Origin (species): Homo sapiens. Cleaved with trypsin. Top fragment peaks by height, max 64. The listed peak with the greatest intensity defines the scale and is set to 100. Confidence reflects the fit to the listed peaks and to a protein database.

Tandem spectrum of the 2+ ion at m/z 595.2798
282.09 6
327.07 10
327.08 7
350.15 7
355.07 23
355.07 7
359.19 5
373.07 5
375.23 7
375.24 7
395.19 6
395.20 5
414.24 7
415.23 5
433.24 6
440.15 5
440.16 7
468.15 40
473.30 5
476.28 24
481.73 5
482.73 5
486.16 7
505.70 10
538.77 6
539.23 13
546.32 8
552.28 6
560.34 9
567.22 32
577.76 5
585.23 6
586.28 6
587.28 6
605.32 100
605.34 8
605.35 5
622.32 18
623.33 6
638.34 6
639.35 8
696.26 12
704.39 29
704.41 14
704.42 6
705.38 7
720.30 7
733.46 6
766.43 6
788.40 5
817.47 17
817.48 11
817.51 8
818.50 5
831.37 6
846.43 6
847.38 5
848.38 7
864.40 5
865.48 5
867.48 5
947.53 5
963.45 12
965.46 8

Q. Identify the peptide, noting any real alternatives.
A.
* EY(+79.97)LVETSLR: secure

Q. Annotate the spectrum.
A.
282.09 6 ?
327.07 10 ?
327.08 7 ?
350.15 7 ?
355.07 23 b2-H2O
355.07 7 ?
359.19 5 ?
373.07 5 ?
375.23 7 ?
375.24 7 y3
395.19 6 ?
395.20 5 ?
414.24 7 ?
415.23 5 ?
433.24 6 ?
440.15 5 ?
440.16 7 ?
468.15 40 b3-H2O
473.30 5 ?
476.28 24 y4
481.73 5 ?
482.73 5 ?
486.16 7 b3
505.70 10 ?
538.77 6 ?
539.23 13 ?
546.32 8 ?
552.28 6 ?
560.34 9 ?
567.22 32 b4-H2O
577.76 5 ?
585.23 6 b4
586.28 6 prec-H2O^2
587.28 6 ?
605.32 100 y5
605.34 8 ?
605.35 5 ?
622.32 18 ?
623.33 6 ?
638.34 6 ?
639.35 8 ?
696.26 12 b5-H2O
704.39 29 y6
704.41 14 ?
704.42 6 ?
705.38 7 ?
720.30 7 ?
733.46 6 ?
766.43 6 ?
788.40 5 ?
817.47 17 ?
817.48 11 y7
817.51 8 ?
818.50 5 ?
831.37 6 ?
846.43 6 ?
847.38 5 ?
848.38 7 ?
864.40 5 ?
865.48 5 ?
867.48 5 ?
947.53 5 ?
963.45 12 ?
965.46 8 ?

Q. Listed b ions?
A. b3 and b4.

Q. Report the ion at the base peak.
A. The signal at m/z 605.32 is annotated y5: the last 5 residues (ETSLR), charge 1+.